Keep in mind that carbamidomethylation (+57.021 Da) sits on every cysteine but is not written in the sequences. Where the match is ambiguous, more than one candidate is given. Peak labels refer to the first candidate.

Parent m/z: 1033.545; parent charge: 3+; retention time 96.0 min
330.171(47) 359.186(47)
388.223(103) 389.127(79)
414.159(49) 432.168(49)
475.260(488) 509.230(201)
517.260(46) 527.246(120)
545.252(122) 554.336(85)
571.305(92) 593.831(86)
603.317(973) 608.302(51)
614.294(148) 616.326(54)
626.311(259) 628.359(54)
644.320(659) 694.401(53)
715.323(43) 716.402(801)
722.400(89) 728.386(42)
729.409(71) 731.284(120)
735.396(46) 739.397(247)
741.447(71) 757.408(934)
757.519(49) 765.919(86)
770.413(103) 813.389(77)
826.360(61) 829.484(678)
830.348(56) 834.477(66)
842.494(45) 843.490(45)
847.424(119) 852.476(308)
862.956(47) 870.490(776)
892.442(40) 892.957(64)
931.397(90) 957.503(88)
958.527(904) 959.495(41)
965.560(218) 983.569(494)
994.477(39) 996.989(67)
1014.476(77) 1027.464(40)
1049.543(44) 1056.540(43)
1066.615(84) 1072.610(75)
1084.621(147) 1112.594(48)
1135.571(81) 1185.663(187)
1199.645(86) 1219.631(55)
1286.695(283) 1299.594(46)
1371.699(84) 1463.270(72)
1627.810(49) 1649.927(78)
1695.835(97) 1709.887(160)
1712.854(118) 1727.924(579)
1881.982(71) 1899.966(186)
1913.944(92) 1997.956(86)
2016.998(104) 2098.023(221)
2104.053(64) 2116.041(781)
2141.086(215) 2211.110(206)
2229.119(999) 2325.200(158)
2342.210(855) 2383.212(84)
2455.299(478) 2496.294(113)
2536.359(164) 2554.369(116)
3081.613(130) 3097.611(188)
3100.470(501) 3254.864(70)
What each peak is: y3 (388.223); y4 (475.260); y5 (603.317); y6 (716.402); y7 (829.484); y8 (958.527); y10 (1185.663); y11 (1286.695); y16 (1727.924); y18 (1899.966); y20 (2116.041); y21 (2229.119); y22 (2342.210); y23 (2455.299); y24 (2554.369); b5 (432.168); b6 (545.252); b7 (644.320); b8 (757.408); b9 (870.490); b10 (983.569); b11 (1084.621); b12 (1199.645); b14 (1371.699); b20 (1913.944); b22 (2141.086); b24 (2383.212); b25 (2496.294); y16-H2O (1709.887); y19-NH3 (1997.956); y20-H2O (2098.023); y21-H2O (2211.110); y22-NH3 (2325.200); y23-NH3^2+ (1219.631); y24-H2O (2536.359); b5-H2O (414.159); b6-H2O (527.246); b7-H2O (626.311); b8-H2O (739.397); b9-H2O (852.476); b10-H2O (965.560); b11-H2O (1066.615); b18-H2O (1695.835); a6 (517.260); a7 (616.326); a8 (729.409); a9 (842.494); int TDGD (389.127); a9 isotope (843.490)
First choice: EGSASIVILLTDGDPTSGVTNLELIQSNVR
Probability correct: 99%
Modifications: none | Chemical formula: C132H224N36O49 | Calculated monoisotopic mass: 3097.6143 Da | Matched intensity: 78% | Backbone bonds with an ion: 17 of 29 | Stretches of unproven order: E1-S5, G13-D14, P15-V19, N21-L22, N28-R30

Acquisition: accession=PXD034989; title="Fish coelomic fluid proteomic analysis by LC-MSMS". The digesting enzyme was trypsin. Recorded on timsTOF Pro.